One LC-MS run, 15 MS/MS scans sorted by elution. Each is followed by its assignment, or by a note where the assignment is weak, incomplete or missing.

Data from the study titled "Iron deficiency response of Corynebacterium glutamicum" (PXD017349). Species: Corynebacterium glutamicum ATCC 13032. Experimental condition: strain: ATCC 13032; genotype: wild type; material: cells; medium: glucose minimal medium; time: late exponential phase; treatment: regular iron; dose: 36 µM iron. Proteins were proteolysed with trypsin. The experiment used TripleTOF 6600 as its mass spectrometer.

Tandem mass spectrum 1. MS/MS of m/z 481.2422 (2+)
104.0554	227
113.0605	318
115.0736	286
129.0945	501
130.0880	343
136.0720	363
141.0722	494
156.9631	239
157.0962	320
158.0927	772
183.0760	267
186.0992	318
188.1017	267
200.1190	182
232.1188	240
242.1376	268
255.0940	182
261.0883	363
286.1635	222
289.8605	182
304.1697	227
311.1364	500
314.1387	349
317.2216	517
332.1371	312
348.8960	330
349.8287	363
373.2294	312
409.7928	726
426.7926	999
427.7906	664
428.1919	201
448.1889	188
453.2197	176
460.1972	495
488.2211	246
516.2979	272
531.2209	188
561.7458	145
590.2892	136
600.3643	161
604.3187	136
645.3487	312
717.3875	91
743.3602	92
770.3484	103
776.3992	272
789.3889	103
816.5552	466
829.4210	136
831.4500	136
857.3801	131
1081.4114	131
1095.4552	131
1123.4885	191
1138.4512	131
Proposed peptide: NAMEAQIGK
Probability correct: 50%
Lower-ranked matches: none of these, probability 50%
Neutral mass: 960.470 Da
Annotated peaks:
104.0554 → imm. M
130.0880 → y1-NH3+
158.0927 → a2+
317.2216 → y3+
645.3487 → y6+
776.3992 → y7+
829.4210 → y8-H2O+

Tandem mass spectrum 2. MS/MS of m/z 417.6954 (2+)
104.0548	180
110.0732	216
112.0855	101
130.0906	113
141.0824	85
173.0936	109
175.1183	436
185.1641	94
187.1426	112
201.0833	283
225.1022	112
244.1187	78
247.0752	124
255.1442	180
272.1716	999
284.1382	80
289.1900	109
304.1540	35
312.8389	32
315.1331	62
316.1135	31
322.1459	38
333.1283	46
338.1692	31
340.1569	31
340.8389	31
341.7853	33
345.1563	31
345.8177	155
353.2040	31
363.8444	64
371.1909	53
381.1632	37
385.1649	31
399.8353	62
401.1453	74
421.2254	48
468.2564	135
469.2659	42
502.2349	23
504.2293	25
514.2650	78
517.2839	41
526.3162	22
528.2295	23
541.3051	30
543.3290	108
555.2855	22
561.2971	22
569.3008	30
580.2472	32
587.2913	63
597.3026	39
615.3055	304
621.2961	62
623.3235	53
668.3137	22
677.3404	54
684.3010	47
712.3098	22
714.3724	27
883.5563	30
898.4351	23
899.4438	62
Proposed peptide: no reliable match
Neutral mass: 833.376 Da

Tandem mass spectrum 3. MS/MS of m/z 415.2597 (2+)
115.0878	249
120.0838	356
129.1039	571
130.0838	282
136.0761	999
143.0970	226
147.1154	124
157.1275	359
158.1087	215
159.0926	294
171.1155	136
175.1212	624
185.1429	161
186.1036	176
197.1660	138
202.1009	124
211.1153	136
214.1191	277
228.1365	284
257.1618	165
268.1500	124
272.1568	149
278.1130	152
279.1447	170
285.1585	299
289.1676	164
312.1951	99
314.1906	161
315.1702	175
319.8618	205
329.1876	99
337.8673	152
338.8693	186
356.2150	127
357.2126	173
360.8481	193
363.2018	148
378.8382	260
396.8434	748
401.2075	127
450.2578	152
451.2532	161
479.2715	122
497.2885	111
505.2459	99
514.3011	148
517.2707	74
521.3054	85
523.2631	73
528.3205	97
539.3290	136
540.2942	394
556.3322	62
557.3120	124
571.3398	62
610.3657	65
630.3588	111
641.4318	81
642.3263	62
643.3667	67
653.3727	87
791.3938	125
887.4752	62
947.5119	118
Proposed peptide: unassigned
Neutral mass: 828.505 Da

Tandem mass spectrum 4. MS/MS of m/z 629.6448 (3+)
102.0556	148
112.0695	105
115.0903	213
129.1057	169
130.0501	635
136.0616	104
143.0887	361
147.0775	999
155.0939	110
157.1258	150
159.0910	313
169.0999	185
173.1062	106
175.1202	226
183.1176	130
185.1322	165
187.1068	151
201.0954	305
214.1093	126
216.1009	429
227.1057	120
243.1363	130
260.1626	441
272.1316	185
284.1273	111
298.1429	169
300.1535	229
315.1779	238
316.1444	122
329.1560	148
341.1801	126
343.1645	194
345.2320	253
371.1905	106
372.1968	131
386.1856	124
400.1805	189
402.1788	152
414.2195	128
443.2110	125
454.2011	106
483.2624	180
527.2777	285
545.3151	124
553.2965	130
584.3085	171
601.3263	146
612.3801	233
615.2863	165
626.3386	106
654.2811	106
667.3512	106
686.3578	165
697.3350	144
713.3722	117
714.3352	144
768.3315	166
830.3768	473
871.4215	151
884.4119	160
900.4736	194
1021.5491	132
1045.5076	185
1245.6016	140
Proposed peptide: AAEAALDAEGATEARDAVR
Probability correct: 45%
Lower-ranked matches: none of these, probability 55%
Neutral mass: 1885.913 Da
Annotated peaks:
102.0556 → imm. E
175.1202 → y1+
343.1645 → b4+
527.2777 → b6+
714.3352 → b15++
1245.6016 → y12+

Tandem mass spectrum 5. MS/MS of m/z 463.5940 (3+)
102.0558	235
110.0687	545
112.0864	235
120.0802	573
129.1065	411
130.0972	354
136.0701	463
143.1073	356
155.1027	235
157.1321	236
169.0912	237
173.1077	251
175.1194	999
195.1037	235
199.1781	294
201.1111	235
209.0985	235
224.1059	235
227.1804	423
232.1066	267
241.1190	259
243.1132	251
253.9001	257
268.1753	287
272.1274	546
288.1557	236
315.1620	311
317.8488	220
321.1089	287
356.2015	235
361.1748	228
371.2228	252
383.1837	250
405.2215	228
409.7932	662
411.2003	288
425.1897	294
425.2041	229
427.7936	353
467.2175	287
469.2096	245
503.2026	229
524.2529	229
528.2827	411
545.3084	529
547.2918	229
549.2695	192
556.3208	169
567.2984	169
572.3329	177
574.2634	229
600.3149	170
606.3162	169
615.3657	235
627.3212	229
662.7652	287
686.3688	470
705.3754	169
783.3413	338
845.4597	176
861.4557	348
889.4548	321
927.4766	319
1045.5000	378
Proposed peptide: ILATEGTAGMLRR
Probability correct: 30%
Lower-ranked matches: none of these, probability 70%
Neutral mass: 1387.760 Da
Annotated peaks:
102.0558 → imm. E
112.0864 → imm. R-NH3
175.1194 → y1+
199.1781 → a2+
686.3688 → b7+
861.4557 → y8+
927.4766 → b10-H2O+

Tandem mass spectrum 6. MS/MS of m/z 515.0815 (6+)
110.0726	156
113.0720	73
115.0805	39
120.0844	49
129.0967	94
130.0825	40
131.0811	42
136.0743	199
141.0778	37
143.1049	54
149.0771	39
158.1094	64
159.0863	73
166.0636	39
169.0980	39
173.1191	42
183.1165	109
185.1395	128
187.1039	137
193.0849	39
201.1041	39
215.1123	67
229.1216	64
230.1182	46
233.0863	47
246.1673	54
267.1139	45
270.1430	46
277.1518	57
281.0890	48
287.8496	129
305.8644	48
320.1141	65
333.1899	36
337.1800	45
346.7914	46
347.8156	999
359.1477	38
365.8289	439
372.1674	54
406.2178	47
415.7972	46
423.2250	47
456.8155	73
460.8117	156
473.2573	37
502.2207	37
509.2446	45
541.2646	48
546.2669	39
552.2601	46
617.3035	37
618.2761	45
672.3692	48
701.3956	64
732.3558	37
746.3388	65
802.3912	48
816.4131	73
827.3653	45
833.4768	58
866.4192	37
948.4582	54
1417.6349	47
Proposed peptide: GMDVLIAQHAEDHRLTEGASAHEGENAAR
Probability correct: 60%
Lower-ranked matches: none of these, probability 40%
Neutral mass: 3084.445 Da
Annotated peaks:
110.0726 → imm. H
617.3035 → y6+
746.3388 → y7+
948.4582 → b9-NH3+
1417.6349 → b13+

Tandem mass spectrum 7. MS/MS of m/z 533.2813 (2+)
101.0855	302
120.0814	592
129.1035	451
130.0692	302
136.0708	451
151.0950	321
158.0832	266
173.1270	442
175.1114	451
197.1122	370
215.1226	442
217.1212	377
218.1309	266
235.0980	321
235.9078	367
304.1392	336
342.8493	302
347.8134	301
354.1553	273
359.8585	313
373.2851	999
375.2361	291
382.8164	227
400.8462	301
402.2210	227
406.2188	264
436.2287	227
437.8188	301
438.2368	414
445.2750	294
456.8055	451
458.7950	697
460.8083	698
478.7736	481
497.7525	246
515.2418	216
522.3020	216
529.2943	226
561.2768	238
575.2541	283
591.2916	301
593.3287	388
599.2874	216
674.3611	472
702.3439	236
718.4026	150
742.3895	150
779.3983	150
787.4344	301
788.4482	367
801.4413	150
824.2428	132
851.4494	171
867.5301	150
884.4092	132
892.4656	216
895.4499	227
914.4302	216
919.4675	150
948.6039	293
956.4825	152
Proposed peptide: AVSADAEFKK
Probability correct: 30%
Lower-ranked matches: none of these, probability 70%
Neutral mass: 1064.548 Da
Annotated peaks:
120.0814 → imm. F
129.1035 → y1-H2O+
515.2418 → b6+
895.4499 → y8+
919.4675 → b9+

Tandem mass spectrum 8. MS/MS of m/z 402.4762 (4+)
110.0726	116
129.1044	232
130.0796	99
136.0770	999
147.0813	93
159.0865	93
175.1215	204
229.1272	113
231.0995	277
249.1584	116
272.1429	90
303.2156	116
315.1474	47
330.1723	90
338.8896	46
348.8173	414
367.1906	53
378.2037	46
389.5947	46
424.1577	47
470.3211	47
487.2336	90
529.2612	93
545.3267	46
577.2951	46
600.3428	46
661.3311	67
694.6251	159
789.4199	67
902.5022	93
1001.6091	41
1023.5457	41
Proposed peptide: YLVTEVLKDQDKR
Probability correct: 80%
Lower-ranked matches: none of these, probability 20%
Neutral mass: 1605.876 Da
Annotated peaks:
136.0770 → imm. Y
175.1215 → y1+
249.1584 → a2+
303.2156 → y2+
661.3311 → y5+
789.4199 → y6+
902.5022 → y7+

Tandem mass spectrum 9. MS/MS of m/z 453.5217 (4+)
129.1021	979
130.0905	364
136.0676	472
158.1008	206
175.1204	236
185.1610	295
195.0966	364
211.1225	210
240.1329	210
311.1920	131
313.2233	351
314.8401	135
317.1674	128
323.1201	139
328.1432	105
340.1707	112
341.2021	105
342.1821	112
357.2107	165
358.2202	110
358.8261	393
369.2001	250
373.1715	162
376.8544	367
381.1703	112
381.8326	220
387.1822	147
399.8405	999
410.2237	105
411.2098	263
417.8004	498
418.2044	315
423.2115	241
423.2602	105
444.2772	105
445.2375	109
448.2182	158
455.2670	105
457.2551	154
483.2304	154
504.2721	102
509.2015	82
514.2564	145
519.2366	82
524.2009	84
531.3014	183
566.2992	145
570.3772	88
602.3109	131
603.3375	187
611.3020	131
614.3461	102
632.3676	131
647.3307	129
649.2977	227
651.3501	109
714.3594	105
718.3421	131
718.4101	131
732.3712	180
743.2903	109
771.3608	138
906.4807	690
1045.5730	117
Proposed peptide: LLVQQEKNLLKVEEK
Probability correct: 55%
Lower-ranked matches: none of these, probability 45%
Neutral mass: 1810.058 Da
Annotated peaks:
129.1021 → y1-H2O+
387.1822 → y3-H2O+
504.2721 → y4+
614.3461 → y5-H2O+
632.3676 → y5+

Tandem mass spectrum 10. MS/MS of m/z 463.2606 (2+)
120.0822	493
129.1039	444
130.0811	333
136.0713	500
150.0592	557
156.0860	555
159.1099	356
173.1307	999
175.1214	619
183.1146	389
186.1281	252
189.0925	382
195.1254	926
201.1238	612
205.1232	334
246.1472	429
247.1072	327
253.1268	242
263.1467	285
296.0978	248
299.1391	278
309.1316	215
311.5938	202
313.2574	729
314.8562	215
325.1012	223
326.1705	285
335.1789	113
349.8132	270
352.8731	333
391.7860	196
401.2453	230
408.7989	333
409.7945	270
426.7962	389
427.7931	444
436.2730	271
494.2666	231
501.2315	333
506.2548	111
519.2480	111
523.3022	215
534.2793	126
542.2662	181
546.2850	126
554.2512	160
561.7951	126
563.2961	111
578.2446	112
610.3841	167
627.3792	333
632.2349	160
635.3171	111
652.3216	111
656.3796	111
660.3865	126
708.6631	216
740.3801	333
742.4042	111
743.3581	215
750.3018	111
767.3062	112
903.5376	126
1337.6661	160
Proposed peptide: not identified
Neutral mass: 924.507 Da

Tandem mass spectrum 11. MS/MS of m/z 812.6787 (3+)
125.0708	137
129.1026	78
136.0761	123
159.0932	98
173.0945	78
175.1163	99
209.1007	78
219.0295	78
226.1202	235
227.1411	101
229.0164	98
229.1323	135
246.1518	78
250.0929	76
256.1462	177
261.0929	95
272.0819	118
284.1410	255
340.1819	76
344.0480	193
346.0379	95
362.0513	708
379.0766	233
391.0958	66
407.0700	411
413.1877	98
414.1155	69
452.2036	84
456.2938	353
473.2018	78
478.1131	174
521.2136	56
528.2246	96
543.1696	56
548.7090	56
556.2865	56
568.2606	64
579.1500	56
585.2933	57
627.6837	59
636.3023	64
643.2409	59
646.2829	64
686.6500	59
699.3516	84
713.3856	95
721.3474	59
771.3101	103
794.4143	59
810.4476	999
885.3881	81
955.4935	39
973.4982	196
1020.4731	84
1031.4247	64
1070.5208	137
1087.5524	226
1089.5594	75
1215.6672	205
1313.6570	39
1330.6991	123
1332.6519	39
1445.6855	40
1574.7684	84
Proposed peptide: none found
Neutral mass: 2435.014 Da

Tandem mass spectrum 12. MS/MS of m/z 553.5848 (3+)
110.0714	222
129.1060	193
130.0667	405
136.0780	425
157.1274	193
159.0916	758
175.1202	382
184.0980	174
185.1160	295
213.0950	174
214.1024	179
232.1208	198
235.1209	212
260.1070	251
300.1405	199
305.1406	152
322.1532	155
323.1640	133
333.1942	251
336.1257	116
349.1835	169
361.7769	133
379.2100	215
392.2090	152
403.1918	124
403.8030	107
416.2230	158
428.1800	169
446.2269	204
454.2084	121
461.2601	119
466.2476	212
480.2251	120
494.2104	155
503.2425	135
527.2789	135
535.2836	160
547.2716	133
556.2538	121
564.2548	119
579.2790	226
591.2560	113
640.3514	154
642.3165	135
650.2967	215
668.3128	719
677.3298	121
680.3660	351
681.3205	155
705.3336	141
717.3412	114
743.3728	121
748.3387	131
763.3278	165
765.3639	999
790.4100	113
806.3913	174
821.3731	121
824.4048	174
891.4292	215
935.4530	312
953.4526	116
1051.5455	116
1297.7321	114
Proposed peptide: QMWYDGIPDSGPHR
Probability correct: 70%
Lower-ranked matches: none of these, probability 30%
Neutral mass: 1657.733 Da
Annotated peaks:
110.0714 → imm. H
136.0780 → imm. Y
159.0916 → imm. W
175.1202 → y1+
260.1070 → b2+
392.2090 → y3-NH3+
428.1800 → b3-H2O+
466.2476 → y4+
535.2836 → y5-H2O+
591.2560 → int. PDSGPH
650.2967 → y6-H2O+
668.3128 → y6+
748.3387 → y7-NH3+
765.3639 → y7+
935.4530 → y9+

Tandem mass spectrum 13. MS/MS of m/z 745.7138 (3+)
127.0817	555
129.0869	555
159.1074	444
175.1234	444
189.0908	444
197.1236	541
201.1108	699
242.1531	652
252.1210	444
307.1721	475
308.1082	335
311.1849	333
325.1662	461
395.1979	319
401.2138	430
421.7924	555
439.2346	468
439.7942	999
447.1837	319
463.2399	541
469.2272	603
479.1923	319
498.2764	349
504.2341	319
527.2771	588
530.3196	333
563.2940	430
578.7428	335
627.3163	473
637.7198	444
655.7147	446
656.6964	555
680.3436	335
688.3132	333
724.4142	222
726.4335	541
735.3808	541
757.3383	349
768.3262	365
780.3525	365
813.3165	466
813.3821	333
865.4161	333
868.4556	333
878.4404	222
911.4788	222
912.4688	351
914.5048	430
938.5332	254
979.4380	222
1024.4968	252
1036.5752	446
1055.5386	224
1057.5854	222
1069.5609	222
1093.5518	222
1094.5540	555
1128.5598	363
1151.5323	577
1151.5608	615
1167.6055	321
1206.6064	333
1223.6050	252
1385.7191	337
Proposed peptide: no reliable match
Neutral mass: 2234.120 Da

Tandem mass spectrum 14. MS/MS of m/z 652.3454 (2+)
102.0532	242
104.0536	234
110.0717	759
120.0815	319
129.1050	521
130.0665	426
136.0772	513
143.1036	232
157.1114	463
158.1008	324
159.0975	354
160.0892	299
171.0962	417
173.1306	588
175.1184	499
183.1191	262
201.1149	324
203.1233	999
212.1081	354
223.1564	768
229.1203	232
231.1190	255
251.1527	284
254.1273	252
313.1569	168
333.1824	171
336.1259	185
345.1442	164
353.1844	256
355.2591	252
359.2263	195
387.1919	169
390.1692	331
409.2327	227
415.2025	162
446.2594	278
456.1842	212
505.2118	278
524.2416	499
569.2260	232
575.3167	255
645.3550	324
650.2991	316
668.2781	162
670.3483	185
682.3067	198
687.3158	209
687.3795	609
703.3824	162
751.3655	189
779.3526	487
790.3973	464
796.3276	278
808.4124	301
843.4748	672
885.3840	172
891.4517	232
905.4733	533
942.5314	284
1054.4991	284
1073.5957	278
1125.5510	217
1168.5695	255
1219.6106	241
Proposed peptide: MVMVGVPNLTSR
Probability correct: 85%
Lower-ranked matches: none of these, probability 15%
Calculated monoisotopic mass: 1302.6788 Da
Precursor error: -2.0 ppm
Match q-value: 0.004
Neutral mass: 1302.676 Da
Order taken from the database: M1-V2, G5-V6, P7-S11
Annotated peaks:
104.0536 → imm. M
175.1184 → y1+
203.1233 → a2+
231.1190 → b2+
670.3483 → y6-NH3+
687.3795 → y6+
843.4748 → y8+
942.5314 → y9+
1073.5957 → y10+

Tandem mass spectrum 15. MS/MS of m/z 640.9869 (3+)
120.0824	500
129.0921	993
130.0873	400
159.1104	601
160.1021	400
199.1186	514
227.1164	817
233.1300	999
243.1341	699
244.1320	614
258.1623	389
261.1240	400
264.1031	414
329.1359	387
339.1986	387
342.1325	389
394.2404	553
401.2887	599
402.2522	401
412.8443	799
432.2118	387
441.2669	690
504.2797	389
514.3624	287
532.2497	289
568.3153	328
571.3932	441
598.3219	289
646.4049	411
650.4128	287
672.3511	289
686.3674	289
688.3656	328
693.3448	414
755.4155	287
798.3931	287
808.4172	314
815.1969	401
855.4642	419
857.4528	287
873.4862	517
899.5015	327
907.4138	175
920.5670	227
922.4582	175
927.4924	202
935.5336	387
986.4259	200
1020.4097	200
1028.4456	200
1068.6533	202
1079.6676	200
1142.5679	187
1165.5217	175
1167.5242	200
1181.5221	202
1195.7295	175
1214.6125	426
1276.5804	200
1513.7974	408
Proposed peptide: unknown
Neutral mass: 1919.939 Da